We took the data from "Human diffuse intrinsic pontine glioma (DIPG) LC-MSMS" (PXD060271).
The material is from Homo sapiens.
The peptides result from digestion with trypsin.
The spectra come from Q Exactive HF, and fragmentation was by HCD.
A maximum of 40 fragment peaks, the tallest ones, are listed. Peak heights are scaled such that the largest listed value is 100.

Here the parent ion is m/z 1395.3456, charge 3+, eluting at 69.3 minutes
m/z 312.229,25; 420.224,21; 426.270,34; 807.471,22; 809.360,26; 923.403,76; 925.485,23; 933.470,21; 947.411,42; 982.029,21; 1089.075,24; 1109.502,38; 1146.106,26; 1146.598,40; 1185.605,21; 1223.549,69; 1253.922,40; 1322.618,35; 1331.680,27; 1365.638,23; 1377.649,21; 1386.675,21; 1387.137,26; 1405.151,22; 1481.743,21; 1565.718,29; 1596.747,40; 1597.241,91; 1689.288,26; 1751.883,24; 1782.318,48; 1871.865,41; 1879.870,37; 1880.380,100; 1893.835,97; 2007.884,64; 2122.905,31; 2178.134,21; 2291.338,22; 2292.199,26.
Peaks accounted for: 420.22 = y3 | 809.36 = y6 | 923.40 = y7 | 1109.50 = y9 | 1223.55 = y10 | 1322.62 = y11 | 1565.72 = y13 | 1893.84 = y16 | 947.41 = y16^2 | 2007.88 = y17 | 2122.91 = y18 | 1596.75 = y28^2 | 1689.29 = y30^2 | 1879.87 = y34^2 | 312.23 = b3 | 426.27 = b4 | 807.47 = b8 | 925.49 = b18^2 | 982.03 = b19^2 | 1089.08 = b21^2 | 1146.11 = b22^2 | 1185.61 = b23-H2O^2 | 1146.60 = b22^2+i | 1597.24 = y28^2+i | 1880.38 = y34^2+i
Hits:
1. VVLNPVNAGQPLHASSHQLVDNPGC[Propionamide]NEVNSVNC[Propionamide]NTSWK, probability 90%
Modified residues: propionamide on C25 and propionamide on C33
Molecular formula: C177H279N55O59S2
Calculated mass: 4182.9964 Da
Mass error: +4.4 ppm
Matched intensity: 72%
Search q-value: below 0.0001
Taxon: Homo sapiens
Stretches of unproven order: V1-L3, P5-A8, G9-Q10, P11-Q18, P23-C25, N26-E27, S30-V31, C33-T35, S36-K38